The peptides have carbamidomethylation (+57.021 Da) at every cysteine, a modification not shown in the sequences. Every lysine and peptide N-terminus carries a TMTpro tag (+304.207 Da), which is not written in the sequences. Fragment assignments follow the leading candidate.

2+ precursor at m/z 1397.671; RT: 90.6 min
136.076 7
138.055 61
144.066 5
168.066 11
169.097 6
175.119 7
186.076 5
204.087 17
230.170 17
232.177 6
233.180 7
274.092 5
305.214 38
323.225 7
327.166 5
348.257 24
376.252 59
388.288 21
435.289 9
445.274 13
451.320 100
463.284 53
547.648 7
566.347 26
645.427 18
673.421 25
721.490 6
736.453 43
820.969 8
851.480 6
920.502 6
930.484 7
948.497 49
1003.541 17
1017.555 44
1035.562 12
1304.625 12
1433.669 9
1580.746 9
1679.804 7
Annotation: y1 at 451.320, b1 at 376.252, b2 at 463.284, y7-H3PO4 at 1017.555, y4 at 736.453, intact tag at 305.214, y2 at 566.347, b4 at 673.421, a1 at 348.257, a4 at 645.427, b7 at 1003.541, b2-H2O at 445.274, b10 at 1304.625, b11 at 1433.669, a2 at 435.289, b12 at 1580.746, b13 at 1679.804, y5 at 851.480, y6-H3PO4 at 920.502
Best hit: ASPITNDGEDEFVPS(ph)DGLDK
ID confidence: very high
PTMs: phosphorylation on S15
Elemental formula: C105[13C]14H187N24[15N]4O46P
Explained intensity: 65%
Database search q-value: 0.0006
Taxon: Mus musculus

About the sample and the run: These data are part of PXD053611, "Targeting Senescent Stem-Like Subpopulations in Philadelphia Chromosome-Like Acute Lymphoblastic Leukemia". Organism(s): Mus musculus. Proteolysis was carried out with trypsin. Data were collected with HCD fragmentation on Q Exactive HF.